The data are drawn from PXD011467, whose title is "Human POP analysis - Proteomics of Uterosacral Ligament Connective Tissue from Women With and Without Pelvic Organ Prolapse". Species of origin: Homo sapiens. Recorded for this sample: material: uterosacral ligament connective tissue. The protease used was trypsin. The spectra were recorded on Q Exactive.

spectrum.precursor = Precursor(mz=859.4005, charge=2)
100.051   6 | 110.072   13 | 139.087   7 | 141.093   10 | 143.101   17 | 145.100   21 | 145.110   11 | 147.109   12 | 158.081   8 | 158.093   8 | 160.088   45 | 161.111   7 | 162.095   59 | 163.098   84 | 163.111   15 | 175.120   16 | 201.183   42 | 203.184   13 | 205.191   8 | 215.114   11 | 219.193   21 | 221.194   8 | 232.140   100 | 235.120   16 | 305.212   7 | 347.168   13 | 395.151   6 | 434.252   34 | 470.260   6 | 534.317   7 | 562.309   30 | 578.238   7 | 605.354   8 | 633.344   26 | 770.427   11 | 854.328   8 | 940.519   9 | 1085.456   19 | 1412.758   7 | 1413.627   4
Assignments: {"y1 +R": 175.120, "y2 +G": 232.140, "y3 +N(+0.98)": 347.168, "y5 +C(+57.02)A": 578.238, "y9": 1085.456, "b1 +(+304.21)-E": 434.252, "b2 +Q": 562.309, "b3 +A": 633.344, "y1-NH3": 158.093, "y2-NH3": 215.114, "a2": 534.317, "a3": 605.354, "internal PHC(+57.02)": 395.151, "Imm-H": 110.072, "intact tag": 305.212}
Peptide: (+304.21)-EQAPHC(+57.02)IC(+57.02)AN(+0.98)GR (very high, 99%)
Modified residues: an iTRAQ 8-plex tag on the N-terminus, carbamidomethylation on C6, carbamidomethylation on C8 and deamidation on N10; Theoretical neutral mass: 1716.7979 Da; Explained intensity: 40%; Cleavages seen: 7 of 11; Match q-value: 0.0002; Protein: Alpha-2-macroglobulin (A2M, P01023); Organism: Homo sapiens